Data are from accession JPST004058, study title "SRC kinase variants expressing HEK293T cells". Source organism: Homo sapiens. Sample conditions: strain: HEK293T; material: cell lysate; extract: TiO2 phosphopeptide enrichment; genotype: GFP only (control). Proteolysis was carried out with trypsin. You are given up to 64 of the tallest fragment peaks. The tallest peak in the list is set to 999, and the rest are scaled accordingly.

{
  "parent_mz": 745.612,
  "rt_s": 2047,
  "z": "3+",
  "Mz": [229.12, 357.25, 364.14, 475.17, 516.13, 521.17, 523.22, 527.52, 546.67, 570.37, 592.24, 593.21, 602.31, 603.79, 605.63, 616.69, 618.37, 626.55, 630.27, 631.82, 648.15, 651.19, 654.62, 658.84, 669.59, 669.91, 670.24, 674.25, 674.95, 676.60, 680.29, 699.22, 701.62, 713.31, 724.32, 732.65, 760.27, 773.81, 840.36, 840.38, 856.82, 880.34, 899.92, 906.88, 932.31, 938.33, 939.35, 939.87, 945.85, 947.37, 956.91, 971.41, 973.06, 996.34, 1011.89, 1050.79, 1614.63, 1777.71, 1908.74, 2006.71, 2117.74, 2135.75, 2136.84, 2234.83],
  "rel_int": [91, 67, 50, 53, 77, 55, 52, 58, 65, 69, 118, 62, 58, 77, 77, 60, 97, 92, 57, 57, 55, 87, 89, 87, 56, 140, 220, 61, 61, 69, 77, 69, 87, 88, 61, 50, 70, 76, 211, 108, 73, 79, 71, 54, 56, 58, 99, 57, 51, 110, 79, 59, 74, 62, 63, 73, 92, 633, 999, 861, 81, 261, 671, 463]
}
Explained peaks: {"y(3) +LPK": 357.25, "y(10) 2+": 603.79, "y(14) 2+": 856.82, "y(15) 2+ +Y": 938.33, "y(16) +M": 2006.71, "y(17) +E": 2135.75, "b(2) +VE": 229.12, "b(4) +MY": 523.22, "b(16) 2+": 996.34, "y(13)-H3PO4 2+": 724.32, "y(14)-H3PO4": 1614.63, "y(15)-H3PO4": 1777.71, "y(16)-H3PO4": 1908.74, "y(17)-H2O": 2117.74, "b(5)-H3PO4": 592.24, "prec": 2234.83}
Top hit: VEMYS[Phospho]GS[Phospho]DDDDDFNKLPK, probability 90%
Formula: C88H133N21O41P2S
Cleavages seen: 7 of 17
Source protein: Eukaryotic translation initiation factor 5B (EIF5B, O60841)
Position in protein: 131-148
Taxon: Homo sapiens
Measured neutral mass: 2233.814 Da
Stretches of unproven order: S5-D8, D9-K15, P17-K18